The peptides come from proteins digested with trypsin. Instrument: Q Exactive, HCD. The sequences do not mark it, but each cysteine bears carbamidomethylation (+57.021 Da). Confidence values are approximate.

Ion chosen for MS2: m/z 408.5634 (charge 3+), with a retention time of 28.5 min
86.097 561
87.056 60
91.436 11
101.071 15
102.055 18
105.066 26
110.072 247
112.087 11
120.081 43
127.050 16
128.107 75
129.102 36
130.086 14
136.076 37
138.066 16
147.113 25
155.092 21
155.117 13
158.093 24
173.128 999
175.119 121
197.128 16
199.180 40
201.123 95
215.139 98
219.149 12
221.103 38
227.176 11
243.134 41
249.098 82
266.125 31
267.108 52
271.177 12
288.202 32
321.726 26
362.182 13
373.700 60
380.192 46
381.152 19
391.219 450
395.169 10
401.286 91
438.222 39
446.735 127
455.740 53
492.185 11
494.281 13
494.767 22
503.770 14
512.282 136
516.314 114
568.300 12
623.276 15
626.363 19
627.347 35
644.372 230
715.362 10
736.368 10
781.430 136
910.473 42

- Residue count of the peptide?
  The peptide is 10 residues long.

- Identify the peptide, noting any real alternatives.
  SIIEHQDLLR, probability 99%

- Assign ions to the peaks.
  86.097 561 immonium L/I
87.056 60 n/a
91.436 11 n/a
101.071 15 immonium Q
102.055 18 immonium E
105.066 26 n/a
110.072 247 immonium H
112.087 11 immonium R-NH3
120.081 43 n/a
127.050 16 n/a
128.107 75 n/a
129.102 36 n/a
130.086 14 n/a
136.076 37 n/a
138.066 16 n/a
147.113 25 n/a
155.092 21 n/a
155.117 13 n/a
158.093 24 y1-NH3
173.128 999 a2
175.119 121 y1
197.128 16 n/a
199.180 40 int. II-CO
201.123 95 b2
215.139 98 int. IE-CO
219.149 12 n/a
221.103 38 n/a
227.176 11 int. II
243.134 41 int. IE
249.098 82 int. EH-H2O
266.125 31 int. HQ
267.108 52 int. EH
271.177 12 y2-NH3
288.202 32 y2
321.726 26 n/a
362.182 13 int. IEH-H2O
373.700 60 n/a
380.192 46 int. IEH
381.152 19 int. HQD
391.219 450 y6++
395.169 10 int. EHQ
401.286 91 y3
438.222 39 n/a
446.735 127 y7-H2O++
455.740 53 y7++
492.185 11 n/a
494.281 13 n/a
494.767 22 n/a
503.770 14 y8-NH3++
512.282 136 y8++
516.314 114 y4
568.300 12 n/a
623.276 15 n/a
626.363 19 y5-H2O
627.347 35 y5-NH3
644.372 230 y5
715.362 10 n/a
736.368 10 n/a
781.430 136 y6
910.473 42 y7

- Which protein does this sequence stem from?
  Guanine nucleotide exchange protein SMCR8 (Smcr8, Q3UMB5), residues 242 to 251.

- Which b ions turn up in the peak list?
  b2.

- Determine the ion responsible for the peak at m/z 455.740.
  The peak at m/z 455.740 is the ion y7++, which here means the last 7 residues (EHQDLLR), charge 2+.

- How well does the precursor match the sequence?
  The theoretical value, m/z 408.5629, yields a relative error of +1.1 ppm.